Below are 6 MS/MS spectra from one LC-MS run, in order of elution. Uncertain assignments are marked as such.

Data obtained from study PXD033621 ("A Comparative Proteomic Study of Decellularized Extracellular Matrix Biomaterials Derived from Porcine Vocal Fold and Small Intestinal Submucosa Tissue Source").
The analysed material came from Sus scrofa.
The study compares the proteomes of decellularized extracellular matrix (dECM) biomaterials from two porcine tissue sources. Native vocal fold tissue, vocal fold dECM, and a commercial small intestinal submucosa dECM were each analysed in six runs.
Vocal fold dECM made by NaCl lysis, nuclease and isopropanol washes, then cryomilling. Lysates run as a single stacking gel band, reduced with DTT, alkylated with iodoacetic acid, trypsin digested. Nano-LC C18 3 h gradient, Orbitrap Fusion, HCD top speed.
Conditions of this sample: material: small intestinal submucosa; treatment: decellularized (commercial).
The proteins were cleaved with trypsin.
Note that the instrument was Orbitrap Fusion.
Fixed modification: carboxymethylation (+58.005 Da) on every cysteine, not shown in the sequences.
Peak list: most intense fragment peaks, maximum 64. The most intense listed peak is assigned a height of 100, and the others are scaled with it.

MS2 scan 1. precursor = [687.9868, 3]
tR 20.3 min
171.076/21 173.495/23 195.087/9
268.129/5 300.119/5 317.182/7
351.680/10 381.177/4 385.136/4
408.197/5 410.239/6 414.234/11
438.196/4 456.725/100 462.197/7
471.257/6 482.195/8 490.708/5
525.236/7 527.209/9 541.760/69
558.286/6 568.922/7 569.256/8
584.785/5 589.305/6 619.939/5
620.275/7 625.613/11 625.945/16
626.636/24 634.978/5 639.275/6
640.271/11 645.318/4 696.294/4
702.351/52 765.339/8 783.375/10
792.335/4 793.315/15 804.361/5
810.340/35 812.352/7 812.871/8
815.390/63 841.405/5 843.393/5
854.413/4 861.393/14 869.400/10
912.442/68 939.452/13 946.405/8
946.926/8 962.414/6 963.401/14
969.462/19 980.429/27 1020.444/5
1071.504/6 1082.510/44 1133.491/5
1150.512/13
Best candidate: GLP(ox)GPP(ox)GSNGNP(ox)GPP(ox)GSSGPP(ox)GK (65%) / another sequence or form (35%)
Peak identities:
171.076/21(internal-P(ox)G) 173.495/23(none) 195.087/9(none)
268.129/5(internal-P(ox)GP) 300.119/5(none) 317.182/7(y3)
351.680/10(none) 381.177/4(internal-P(ox)GPP(ox)) 385.136/4(none)
408.197/5(y9(2+)) 410.239/6(none) 414.234/11(y4)
438.196/4(internal-P(ox)GPP(ox)G) 456.725/100(y10(2+)) 462.197/7(none)
471.257/6(y5) 482.195/8(none) 490.708/5(none)
525.236/7(none) 527.209/9(none) 541.760/69(y12(2+))
558.286/6(y6) 568.922/7(none) 569.256/8(none)
584.785/5(none) 589.305/6(none) 619.939/5(none)
620.275/7(none) 625.613/11(none) 625.945/16(none)
626.636/24(none) 634.978/5(none) 639.275/6(none)
640.271/11(none) 645.318/4(y7) 696.294/4(none)
702.351/52(none) 765.339/8(none) 783.375/10(none)
792.335/4(none) 793.315/15(none) 804.361/5(none)
810.340/35(none) 812.352/7(none) 812.871/8(y18(2+))
815.390/63(y9) 841.405/5(none) 843.393/5(none)
854.413/4(none) 861.393/14(y19(2+)) 869.400/10(none)
912.442/68(y10) 939.452/13(none) 946.405/8(none)
946.926/8(none) 962.414/6(none) 963.401/14(none)
969.462/19(y11) 980.429/27(none) 1020.444/5(none)
1071.504/6(none) 1082.510/44(y12) 1133.491/5(b13-17)
1150.512/13(b13)

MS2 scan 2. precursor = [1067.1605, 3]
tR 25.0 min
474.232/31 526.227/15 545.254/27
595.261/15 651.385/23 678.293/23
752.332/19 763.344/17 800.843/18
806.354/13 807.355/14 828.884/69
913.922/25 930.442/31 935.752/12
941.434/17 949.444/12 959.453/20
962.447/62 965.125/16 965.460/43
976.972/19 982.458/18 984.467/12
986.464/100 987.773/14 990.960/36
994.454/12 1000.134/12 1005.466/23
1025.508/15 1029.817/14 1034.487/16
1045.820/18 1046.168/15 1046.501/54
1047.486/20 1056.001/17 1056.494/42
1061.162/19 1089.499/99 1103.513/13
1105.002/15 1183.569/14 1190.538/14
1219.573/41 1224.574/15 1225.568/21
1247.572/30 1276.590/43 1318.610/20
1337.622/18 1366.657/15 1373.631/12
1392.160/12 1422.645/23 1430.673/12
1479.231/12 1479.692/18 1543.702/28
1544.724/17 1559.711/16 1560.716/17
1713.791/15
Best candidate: GGAGP(ox)P(ox)GPEGGKGPAGPP(ox)GPP(ox)GAAGTP(ox)GLQGM(ox)P(ox)GER (40%) / another sequence or form (60%)
Peak identities:
474.232/31(y4) 526.227/15(b7) 545.254/27(y10(2+))
595.261/15(none) 651.385/23(none) 678.293/23(y6)
752.332/19(b9) 763.344/17(b19-18(2+)) 800.843/18(none)
806.354/13(y7) 807.355/14(none) 828.884/69(y17(2+))
913.922/25(y19(2+)) 930.442/31(y20-64(2+)) 935.752/12(none)
941.434/17(b23(2+)) 949.444/12(none) 959.453/20(none)
962.447/62(y20(2+)) 965.125/16(none) 965.460/43(none)
976.972/19(b24(2+)) 982.458/18(y21-17(2+)) 984.467/12(none)
986.464/100(none) 987.773/14(none) 990.960/36(y21(2+))
994.454/12(b12) 1000.134/12(none) 1005.466/23(b25(2+))
1025.508/15(none) 1029.817/14(none) 1034.487/16(none)
1045.820/18(none) 1046.168/15(none) 1046.501/54(none)
1047.486/20(b26-17(2+)) 1056.001/17(b26(2+)) 1056.494/42(b26(2+) isotope)
1061.162/19(precursor-18(3+)) 1089.499/99(y10) 1103.513/13(y24(2+))
1105.002/15(none) 1183.569/14(y12-64) 1190.538/14(y11)
1219.573/41(b15) 1224.574/15(y27(2+)) 1225.568/21(none)
1247.572/30(y12) 1276.590/43(b16) 1318.610/20(y13)
1337.622/18(y29(2+)) 1366.657/15(none) 1373.631/12(b17)
1392.160/12(none) 1422.645/23(y31(2+)) 1430.673/12(none)
1479.231/12(none) 1479.692/18(none) 1543.702/28(b19)
1544.724/17(none) 1559.711/16(y16) 1560.716/17(y16 isotope)
1713.791/15(y18)

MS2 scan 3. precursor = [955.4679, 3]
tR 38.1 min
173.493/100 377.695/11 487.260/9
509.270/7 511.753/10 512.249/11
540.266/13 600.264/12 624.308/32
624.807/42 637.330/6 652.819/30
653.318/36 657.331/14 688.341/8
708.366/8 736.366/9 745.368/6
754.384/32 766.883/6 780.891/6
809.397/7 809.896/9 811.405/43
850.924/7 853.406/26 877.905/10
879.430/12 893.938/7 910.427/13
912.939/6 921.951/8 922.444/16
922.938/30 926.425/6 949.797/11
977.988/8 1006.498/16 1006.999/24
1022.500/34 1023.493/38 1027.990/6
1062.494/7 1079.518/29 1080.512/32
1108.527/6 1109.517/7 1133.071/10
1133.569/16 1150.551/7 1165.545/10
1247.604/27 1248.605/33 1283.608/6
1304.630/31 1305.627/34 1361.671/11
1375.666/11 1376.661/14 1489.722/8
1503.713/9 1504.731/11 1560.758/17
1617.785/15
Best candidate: no peptide assigned

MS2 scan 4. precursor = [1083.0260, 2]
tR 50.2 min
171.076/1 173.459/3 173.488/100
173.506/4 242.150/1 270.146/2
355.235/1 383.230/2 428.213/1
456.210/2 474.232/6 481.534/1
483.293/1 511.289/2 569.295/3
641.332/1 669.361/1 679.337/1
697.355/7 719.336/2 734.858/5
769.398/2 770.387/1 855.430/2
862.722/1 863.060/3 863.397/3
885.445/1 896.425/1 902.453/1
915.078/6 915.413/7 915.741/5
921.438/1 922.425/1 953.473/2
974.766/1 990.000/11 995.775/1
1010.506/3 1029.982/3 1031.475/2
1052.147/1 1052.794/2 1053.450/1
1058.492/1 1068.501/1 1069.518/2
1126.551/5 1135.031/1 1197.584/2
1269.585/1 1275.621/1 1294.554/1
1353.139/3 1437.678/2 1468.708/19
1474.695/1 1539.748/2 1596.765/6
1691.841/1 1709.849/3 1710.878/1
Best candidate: GEP(ox)GVLGAP(ox)GTAGPSGPSGLP(ox)GER (40%) / another sequence or form (60%)
Peak identities:
171.076/1(none) 173.459/3(none) 173.488/100(none)
173.506/4(none) 242.150/1(internal-LGA) 270.146/2(internal-P(ox)GV)
355.235/1(none) 383.230/2(internal-P(ox)GVL) 428.213/1(a5)
456.210/2(b5) 474.232/6(y4) 481.534/1(none)
483.293/1(none) 511.289/2(internal-P(ox)GVLGA) 569.295/3(b6)
641.332/1(none) 669.361/1(a8) 679.337/1(b8-18)
697.355/7(b8) 719.336/2(none) 734.858/5(y16(2+))
769.398/2(none) 770.387/1(none) 855.430/2(y19(2+))
862.722/1(none) 863.060/3(none) 863.397/3(none)
885.445/1(y9) 896.425/1(none) 902.453/1(none)
915.078/6(none) 915.413/7(none) 915.741/5(none)
921.438/1(none) 922.425/1(none) 953.473/2(none)
974.766/1(none) 990.000/11(y22(2+)) 995.775/1(none)
1010.506/3(none) 1029.982/3(none) 1031.475/2(none)
1052.147/1(none) 1052.794/2(none) 1053.450/1(none)
1058.492/1(none) 1068.501/1(none) 1069.518/2(none)
1126.551/5(y12) 1135.031/1(none) 1197.584/2(y13)
1269.585/1(none) 1275.621/1(none) 1294.554/1(none)
1353.139/3(none) 1437.678/2(none) 1468.708/19(y16)
1474.695/1(none) 1539.748/2(y17) 1596.765/6(y18)
1691.841/1(b20) 1709.849/3(y19) 1710.878/1(none)

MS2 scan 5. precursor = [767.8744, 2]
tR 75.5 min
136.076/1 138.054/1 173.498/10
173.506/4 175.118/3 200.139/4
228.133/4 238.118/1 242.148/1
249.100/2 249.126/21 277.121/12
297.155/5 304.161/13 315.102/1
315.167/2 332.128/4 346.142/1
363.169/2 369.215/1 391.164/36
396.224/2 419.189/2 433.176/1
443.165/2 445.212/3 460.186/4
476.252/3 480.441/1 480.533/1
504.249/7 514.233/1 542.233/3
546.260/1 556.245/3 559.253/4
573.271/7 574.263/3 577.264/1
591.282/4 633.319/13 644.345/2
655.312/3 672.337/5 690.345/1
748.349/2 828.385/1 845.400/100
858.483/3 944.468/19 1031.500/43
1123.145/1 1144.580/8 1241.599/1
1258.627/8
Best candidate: M(diox)INLSVPDTIDER (85%) / another sequence or form (15%)
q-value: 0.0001
Peak identities:
136.076/1(none) 138.054/1(none) 173.498/10(none)
173.506/4(none) 175.118/3(y1) 200.139/4(internal-IN-28)
228.133/4(internal-IN) 238.118/1(none) 242.148/1(none)
249.100/2(none) 249.126/21(a2) 277.121/12(b2)
297.155/5(internal-NLS-18) 304.161/13(y2) 315.102/1(none)
315.167/2(internal-NLS) 332.128/4(none) 346.142/1(none)
363.169/2(a3) 369.215/1(none) 391.164/36(b3)
396.224/2(none) 419.189/2(y3) 433.176/1(none)
443.165/2(none) 445.212/3(none) 460.186/4(none)
476.252/3(a4) 480.441/1(none) 480.533/1(none)
504.249/7(b4) 514.233/1(none) 542.233/3(none)
546.260/1(none) 556.245/3(none) 559.253/4(none)
573.271/7(b5-18) 574.263/3(none) 577.264/1(none)
591.282/4(b5) 633.319/13(y5) 644.345/2(none)
655.312/3(none) 672.337/5(b6-18) 690.345/1(b6)
748.349/2(y6) 828.385/1(none) 845.400/100(y7)
858.483/3(none) 944.468/19(y8) 1031.500/43(y9)
1123.145/1(none) 1144.580/8(y10) 1241.599/1(y11-17)
1258.627/8(y11)

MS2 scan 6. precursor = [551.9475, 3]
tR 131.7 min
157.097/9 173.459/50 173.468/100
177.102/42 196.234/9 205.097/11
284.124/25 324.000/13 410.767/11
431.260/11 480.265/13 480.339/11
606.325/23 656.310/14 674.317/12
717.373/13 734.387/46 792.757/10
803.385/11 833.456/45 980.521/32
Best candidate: GFSPADVFVQW(diox)LQK (40%) / another sequence or form (60%)
Peak identities:
157.097/9(none) 173.459/50(none) 173.468/100(none)
177.102/42(a2) 196.234/9(none) 205.097/11(b2)
284.124/25(internal-PAD) 324.000/13(none) 410.767/11(none)
431.260/11(none) 480.265/13(none) 480.339/11(none)
606.325/23(y4) 656.310/14(b7-18) 674.317/12(b7)
717.373/13(none) 734.387/46(y5) 792.757/10(none)
803.385/11(none) 833.456/45(y6) 980.521/32(y7)